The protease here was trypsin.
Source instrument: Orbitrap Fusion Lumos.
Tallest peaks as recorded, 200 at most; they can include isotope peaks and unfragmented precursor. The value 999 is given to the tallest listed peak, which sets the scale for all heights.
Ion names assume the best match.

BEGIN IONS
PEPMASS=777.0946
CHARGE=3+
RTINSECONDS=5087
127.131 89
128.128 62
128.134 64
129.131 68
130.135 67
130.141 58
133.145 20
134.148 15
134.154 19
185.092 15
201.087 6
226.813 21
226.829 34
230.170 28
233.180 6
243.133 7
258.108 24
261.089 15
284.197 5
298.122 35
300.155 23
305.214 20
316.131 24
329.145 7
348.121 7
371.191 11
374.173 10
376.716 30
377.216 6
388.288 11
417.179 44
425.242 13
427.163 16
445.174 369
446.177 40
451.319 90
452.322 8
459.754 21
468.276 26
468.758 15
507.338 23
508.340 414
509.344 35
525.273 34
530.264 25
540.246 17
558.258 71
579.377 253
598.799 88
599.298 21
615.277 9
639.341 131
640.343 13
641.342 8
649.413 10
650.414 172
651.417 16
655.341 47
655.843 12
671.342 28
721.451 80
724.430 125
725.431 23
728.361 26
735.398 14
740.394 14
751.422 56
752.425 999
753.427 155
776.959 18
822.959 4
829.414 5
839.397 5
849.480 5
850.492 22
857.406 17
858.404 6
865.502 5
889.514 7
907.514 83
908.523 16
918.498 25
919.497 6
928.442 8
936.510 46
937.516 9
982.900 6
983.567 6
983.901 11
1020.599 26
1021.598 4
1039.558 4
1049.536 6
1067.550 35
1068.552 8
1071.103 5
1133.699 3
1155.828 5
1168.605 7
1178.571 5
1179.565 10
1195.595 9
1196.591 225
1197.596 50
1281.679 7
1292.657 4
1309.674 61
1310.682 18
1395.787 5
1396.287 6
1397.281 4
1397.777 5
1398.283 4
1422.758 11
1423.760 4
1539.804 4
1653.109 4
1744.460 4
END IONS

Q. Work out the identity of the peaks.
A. 752.425 = b4; 508.340 = y2; 445.174 = int PSME; 579.377 = y3; 1196.591 = b8; 650.414 = y4; 753.427 = b4 iso1; 639.341 = b3; 724.430 = a4; 451.319 = y1; 127.131 = tag reporter; 907.514 = y7; 721.451 = y5; 558.258 = int PSMEI; 129.131 = tag reporter; 130.135 = tag reporter; 128.134 = tag reporter; 128.128 = tag reporter; 1309.674 = b9; 130.141 = tag reporter; 1197.596 = b8 iso1; 936.510 = b6; 446.177 = int PSME iso1; 298.122 = int PSM-H2O; 1067.550 = b7; 509.344 = y2 iso1; 671.342 = int PSMEIL; 1020.599 = y8; 468.276 = b1; 918.498 = b6-H2O; 316.131 = int PSM; 258.108 = int GEA; 725.431 = a4 iso1; 300.155 = int LGE; 850.492 = y6; 133.145 = tag reporter; 305.214 = tag ion; 134.154 = tag reporter; 1310.682 = b9 iso1; 908.523 = y7 iso1; 651.417 = y4 iso1; 134.148 = tag reporter; 261.089 = int ME; 185.092 = int PS; 735.398 = b4-NH3; 640.343 = b3 iso1; 1422.758 = b10; 371.191 = int LGEA; 1179.565 = b8-NH3; 374.173 = int MEI; 937.516 = b6 iso1; 641.342 = b3 iso2; 1068.552 = b7 iso1; 452.322 = y1 iso1; 1281.679 = a9; 348.121 = int SME; 329.145 = int GEAA; 243.133 = int EI; 919.497 = b6-H2O iso1; 1049.536 = b7-H2O; 201.087 = int EA; 284.197 = int ILG; 849.480 = b5; 1178.571 = b8-H2O; 1021.598 = y8 iso1; 1423.760 = b10 iso1; 1039.558 = a7; 1292.657 = b9-NH3

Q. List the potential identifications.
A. (tmtpro)-YNGIPSMEILGEAAAGK(tmtpro) 99%

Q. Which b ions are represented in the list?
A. b1, b3, b4, b5, b6, b7, b8, b9 and b10.